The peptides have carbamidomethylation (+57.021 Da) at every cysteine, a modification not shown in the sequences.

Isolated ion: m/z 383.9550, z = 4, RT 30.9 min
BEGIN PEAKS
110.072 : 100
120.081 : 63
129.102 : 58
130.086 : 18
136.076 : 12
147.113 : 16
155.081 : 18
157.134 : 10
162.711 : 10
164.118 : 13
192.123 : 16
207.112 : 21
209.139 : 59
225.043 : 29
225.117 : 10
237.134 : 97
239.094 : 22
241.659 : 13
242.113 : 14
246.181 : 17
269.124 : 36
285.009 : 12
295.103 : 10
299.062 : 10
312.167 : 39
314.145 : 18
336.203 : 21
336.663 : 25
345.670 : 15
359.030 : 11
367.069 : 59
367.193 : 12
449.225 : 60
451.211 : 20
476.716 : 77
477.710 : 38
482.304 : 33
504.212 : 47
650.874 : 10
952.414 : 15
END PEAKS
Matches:
1. [Delta:H(2)C(2)]-ERHPGSFDVVHVK, fair
Precursor neutral mass: 1531.791 Da
Peak annotations: 147.11 is y1; 246.18 is y2; 192.12 is y3(2+); 482.30 is y4; 241.66 is y4(2+); 312.17 is b2; 449.23 is b3; 225.12 is b3(2+); 345.67 is b6(2+); 952.41 is b8; 476.72 is b8(2+); 129.10 is y1-18; 130.09 is y1-17; 336.66 is b6-18(2+); 155.08 is PG internal; 209.14 is VH-28 internal; 237.13 is VH internal; 242.11 is PGS internal; 336.20 is VVH internal; 504.21 is PGSFD internal; 110.07 is immonium H; 120.08 is immonium F

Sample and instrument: Material from Homo sapiens was analysed. Protease used: trypsin. Spectra from Orbitrap Exploris 240, fragmentation method HCD.